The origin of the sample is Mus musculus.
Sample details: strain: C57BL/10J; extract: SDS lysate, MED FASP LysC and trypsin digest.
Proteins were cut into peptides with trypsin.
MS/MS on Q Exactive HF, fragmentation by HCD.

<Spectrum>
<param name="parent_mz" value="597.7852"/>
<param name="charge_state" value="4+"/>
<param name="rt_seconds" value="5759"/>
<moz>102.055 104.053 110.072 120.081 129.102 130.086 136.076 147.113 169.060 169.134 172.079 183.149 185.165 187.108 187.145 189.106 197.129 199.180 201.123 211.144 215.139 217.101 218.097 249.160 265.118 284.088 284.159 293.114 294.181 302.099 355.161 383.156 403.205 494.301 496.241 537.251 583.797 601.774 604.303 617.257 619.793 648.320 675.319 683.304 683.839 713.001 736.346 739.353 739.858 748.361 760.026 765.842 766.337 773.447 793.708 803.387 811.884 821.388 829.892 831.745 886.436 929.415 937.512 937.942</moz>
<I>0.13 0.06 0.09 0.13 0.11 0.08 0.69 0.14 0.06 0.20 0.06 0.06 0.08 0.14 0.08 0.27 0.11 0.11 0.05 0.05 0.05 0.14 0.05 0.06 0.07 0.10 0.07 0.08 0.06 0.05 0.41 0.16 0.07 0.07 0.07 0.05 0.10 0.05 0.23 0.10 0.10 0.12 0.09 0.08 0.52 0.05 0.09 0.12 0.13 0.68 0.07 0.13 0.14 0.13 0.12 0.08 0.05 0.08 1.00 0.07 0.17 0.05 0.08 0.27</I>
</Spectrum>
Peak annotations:
* 147.113 = y1
* 294.181 = y2
* 189.106 = y4³⁺
* 583.797 = y8²⁺
* 648.320 = y9²⁺
* 683.839 = y10²⁺
* 748.361 = y11²⁺
* 829.892 = y12²⁺
* 886.436 = y13²⁺
* 937.942 = y14²⁺
* 302.099 = b3
* 617.257 = b6
* 129.102 = y1-H2O
* 130.086 = y1-NH3
* 675.319 = y10-NH3²⁺
* 739.353 = y11-H2O²⁺
* 821.388 = y12-NH3²⁺
* 169.060 = b2-H2O
* 284.088 = b3-H2O
* 383.156 = b4-H2O
* 496.241 = b5-H2O
* 102.055 = a1
* 217.101 = internal-LC
* 265.118 = internal-YE-CO
* 293.114 = internal-YE
* 104.053 = imm. M
* 120.081 = imm. F
* 136.076 = imm. Y
* 739.858 = y11-H2O²⁺ iso1
Candidate sequences:
- EGDVLCIYEAEMQWRRDFK, high
Precursor error: +3.3 ppm
Matched intensity: 63%
Cleavages seen: 11 of 18
Source protein: NADH dehydrogenase [ubiquinone] 1 beta subcomplex subunit 10 (Ndufb10, Q9DCS9)
Order not shown by the fragments: E1-D3, V4-L5, M12-R15, R16-D17